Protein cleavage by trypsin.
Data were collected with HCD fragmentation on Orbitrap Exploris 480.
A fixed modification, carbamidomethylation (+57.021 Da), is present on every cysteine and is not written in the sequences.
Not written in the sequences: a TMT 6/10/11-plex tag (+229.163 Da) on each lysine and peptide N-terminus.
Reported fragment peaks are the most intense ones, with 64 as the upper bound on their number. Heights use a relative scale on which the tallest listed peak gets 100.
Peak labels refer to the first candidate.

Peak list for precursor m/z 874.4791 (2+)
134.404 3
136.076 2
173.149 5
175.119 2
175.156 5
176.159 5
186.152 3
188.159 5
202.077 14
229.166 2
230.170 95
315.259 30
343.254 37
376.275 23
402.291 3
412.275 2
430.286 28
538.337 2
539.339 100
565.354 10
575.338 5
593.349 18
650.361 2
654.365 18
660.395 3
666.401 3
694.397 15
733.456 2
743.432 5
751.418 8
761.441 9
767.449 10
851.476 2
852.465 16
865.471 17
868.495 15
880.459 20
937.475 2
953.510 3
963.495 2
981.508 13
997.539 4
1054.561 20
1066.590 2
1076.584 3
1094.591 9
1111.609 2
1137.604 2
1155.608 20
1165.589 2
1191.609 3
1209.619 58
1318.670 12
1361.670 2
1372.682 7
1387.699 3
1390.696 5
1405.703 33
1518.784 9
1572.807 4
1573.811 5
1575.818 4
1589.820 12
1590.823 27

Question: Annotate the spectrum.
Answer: 376.275 (y1 +K), 539.339 (y2 +Y), 654.365 (y3 +D), 767.449 (y4 +L), 868.495 (y5 +T), 997.539 (y6 +E), 1054.561 (y7 +G), 1155.608 (y8 +T), 1318.670 (y9 +Y), 1405.703 (y10 +S), 343.254 (b1 +I), 430.286 (b2 +S), 593.349 (b3 +Y), 694.397 (b4 +T), 751.418 (b5 +G), 880.459 (b6 +E), 981.508 (b7 +T), 1094.591 (b8 +L), 1209.619 (b9 +D), 1372.682 (b10 +Y), 851.476 (y5-NH3), 1137.604 (y8-H2O), 1387.699 (y10-H2O), 412.275 (b2-H2O), 575.338 (b3-H2O), 963.495 (b7-H2O), 1076.584 (b8-H2O), 1191.609 (b9-H2O), 315.259 (a1), 402.291 (a2), 565.354 (a3), 666.401 (a4), 852.465 (a6), 953.510 (a7), 1066.590 (a8), 865.471 (parent-H2O(2+)), 136.076 (imm Y), 230.170 (intact tag)

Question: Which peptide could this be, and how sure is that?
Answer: ISYTGETLDYK (high, 99%)